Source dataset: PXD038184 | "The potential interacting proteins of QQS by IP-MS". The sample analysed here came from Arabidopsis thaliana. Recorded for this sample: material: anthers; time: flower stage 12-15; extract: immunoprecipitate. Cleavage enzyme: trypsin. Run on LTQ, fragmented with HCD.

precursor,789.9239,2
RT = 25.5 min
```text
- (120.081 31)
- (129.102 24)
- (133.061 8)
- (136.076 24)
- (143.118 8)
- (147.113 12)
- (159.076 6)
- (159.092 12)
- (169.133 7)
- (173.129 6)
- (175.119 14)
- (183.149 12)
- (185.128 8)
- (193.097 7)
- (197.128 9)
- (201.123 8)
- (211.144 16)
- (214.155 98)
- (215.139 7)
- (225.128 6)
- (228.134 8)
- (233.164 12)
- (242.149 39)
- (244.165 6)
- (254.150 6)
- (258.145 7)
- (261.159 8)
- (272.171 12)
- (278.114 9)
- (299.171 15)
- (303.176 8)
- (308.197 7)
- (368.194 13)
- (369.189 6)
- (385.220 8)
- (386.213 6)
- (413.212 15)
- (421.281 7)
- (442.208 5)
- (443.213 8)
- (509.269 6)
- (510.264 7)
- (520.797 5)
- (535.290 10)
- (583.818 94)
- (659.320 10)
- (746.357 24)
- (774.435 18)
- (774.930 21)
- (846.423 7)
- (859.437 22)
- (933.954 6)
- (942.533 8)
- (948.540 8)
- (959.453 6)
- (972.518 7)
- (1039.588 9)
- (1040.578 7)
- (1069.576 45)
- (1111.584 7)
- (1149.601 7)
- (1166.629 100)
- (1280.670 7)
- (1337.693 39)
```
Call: [+57.0215]-ALGNPPLLSSWNPR 0.65
Measured neutral mass: 1577.833 Da
What each peak is: 175.119: y1, 272.171: y2, 386.213: y3, 659.320: y5, 746.357: y6, 859.437: y7, 972.518: y8, 1069.576: y9, 535.290: y9²⁺, 1166.629: y10, 583.818: y10²⁺, 1280.670: y11, 1337.693: y12, 242.149: b2, 299.171: b3, 413.212: b4, 510.264: b5, 369.189: y3-NH3, 1149.601: y10-NH3, 214.155: a2, 385.220: a4, 173.129: int. LS-CO, 183.149: int. PL-CO, 201.123: int. LS, 211.144: int. PL, 308.197: int. PPL, 421.281: int. PPLL, 159.092: imm. W